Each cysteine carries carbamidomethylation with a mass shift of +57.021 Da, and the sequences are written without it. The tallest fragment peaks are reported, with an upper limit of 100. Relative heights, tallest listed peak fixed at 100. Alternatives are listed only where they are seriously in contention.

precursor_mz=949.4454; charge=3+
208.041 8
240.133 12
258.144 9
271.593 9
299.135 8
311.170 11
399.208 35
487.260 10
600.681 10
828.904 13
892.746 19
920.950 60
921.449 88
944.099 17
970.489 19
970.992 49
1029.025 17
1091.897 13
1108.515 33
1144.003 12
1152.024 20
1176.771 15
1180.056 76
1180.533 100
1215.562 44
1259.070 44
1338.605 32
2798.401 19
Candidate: VASASAGSCDVPSPFNHRPGSHLDSHR selected as M+1
Confidence in the match: probable, 90%
Elemental formula: C118H181N41O40S
Intensity explained: 58%
Protein: Drebrin (DBN1, Q16643)
Protein's organism: Homo sapiens
Residues whose order the peaks leave open: V1-S3, G7-D10, P12-S13, P14-D24, S25-R27
Annotated peaks:
399.208  y3
828.904  y14(2+)
920.950  y16(2+)
970.489  y17(2+)
1180.056  y21(2+)
1215.562  y22(2+)
1259.070  y23(2+)
258.144  b3
487.260  b6
240.133  b3-H2O
311.170  b4-H2O
921.449  y16(2+) 13C
970.992  y17(2+) 13C

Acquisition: The sample originates from Homo sapiens. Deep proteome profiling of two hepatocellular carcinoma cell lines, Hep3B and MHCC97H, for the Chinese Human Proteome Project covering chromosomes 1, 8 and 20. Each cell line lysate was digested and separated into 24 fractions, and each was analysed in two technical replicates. Sample conditions: run type: fraction series; strain: Hep3B; material: cells; health: hepatocellular carcinoma; method: Q Exactive, data-dependent LC-MS/MS; fraction: fraction 7. Fragmentation by HCD.